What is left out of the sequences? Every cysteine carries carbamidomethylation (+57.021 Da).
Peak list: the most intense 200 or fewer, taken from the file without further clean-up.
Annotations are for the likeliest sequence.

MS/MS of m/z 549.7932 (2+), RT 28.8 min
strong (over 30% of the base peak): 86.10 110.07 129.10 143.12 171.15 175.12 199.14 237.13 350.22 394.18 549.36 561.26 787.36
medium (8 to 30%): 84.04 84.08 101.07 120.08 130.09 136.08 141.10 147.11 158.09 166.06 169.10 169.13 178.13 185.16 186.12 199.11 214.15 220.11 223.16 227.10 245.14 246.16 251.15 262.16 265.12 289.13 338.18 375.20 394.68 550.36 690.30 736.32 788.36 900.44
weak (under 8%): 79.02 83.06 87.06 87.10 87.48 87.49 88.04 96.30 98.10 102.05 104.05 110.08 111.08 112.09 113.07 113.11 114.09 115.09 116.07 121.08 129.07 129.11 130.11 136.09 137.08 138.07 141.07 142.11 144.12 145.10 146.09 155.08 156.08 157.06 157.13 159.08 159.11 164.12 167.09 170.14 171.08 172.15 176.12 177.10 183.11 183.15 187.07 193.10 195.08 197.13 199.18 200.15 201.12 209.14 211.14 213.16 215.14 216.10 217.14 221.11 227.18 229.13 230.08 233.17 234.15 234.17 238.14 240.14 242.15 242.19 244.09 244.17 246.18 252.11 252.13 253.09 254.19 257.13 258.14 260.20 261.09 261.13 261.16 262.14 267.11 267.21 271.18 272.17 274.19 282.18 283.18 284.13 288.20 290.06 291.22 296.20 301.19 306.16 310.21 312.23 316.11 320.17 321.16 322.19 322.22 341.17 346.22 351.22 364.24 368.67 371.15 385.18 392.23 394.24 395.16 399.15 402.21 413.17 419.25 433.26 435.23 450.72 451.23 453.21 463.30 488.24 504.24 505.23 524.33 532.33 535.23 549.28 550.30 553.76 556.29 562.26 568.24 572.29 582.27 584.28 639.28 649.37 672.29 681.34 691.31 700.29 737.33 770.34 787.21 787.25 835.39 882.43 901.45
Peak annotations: 175.12 [y(1)] | 246.16 [y(2)] | 375.20 [y(3)] | 504.24 [y(4)] | 561.26 [y(5)] | 690.30 [y(6)] | 787.36 [y(7)] | 394.18 [y(7)^2] | 900.44 [y(8)] | 450.72 [y(8)^2] | 199.14 [b(2)] | 312.23 [b(3)] | 158.09 [y(1)-NH3] | 229.13 [y(2)-NH3] | 672.29 [y(6)-H2O] | 385.18 [y(7)-H2O^2] | 882.43 [y(8)-H2O] | 171.15 [a(2)] | 159.08 [int. EG-CO] | 183.15 [int. LP-CO] | 185.16 [int. VL-CO] | 187.07 [int. EG] | 199.11 [int. PE-CO] | 211.14 [int. LP] | 213.16 [int. VL] | 227.10 [int. PE] | 284.13 [int. PEG] | 310.21 [int. VLP] | 316.11 [int. EGE] | 413.17 [int. PEGE] | 84.04 [imm(E-H2O)] | 86.10 [imm(L/I)] | 102.05 [imm(E)] | 112.09 [imm(R-NH3)] | 129.11 [imm(R)] | 87.10 [imm(L/I)+i] | 172.15 [a(2)+i] | 176.12 [y(1)+i] | 200.15 [b(2)+i] | 394.68 [y(7)^2+i] | 451.23 [y(8)^2+i] | 562.26 [y(5)+i] | 691.31 [y(6)+i] | 788.36 [y(7)+i] | 901.45 [y(8)+i]
Peptide candidates:
#1 VVLPEGEEAR	0.99
PTMs: none; Elemental formula: C47H79N13O17; Calculated mass: 1097.5717 Da; Error: +0.1 ppm; Backbone bonds with an ion: 8 of 9; From protein: NADP-dependent malic enzyme (maeB, P76558); Residues: 445-454; Measured neutral mass: 1097.572 Da

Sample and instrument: This sample is of Escherichia coli origin. The protease used was trypsin. Acquisition details: instrument Q Exactive, fragmentation HCD.